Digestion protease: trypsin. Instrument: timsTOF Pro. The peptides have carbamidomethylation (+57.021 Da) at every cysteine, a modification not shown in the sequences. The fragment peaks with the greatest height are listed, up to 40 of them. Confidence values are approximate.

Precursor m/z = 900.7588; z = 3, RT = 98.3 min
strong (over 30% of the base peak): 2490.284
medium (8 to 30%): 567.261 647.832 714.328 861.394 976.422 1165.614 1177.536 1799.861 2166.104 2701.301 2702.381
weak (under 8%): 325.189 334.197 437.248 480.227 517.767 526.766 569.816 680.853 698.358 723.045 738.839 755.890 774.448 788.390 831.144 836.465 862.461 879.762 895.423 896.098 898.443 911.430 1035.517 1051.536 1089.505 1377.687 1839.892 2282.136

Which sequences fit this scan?
HSLVVNSVSELETESLDFFSM(ox)WK [confident]

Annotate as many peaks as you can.
b(4) 437.248, y(3) 480.227, b(10)-H2O++ 517.767, b(10)++ 526.766, y(4) 567.261, b(12)++ 647.832, b(13)++ 698.358, y(5) 714.328, b(8) 836.465, y(6) 861.394, y(7) 976.422, b(10)-NH3 1035.517, y(8) 1089.505, b(11) 1165.614, b(13)-H2O 1377.687, b(17) 1839.892

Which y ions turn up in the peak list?
y3, y4, y5, y6, y7 and y8.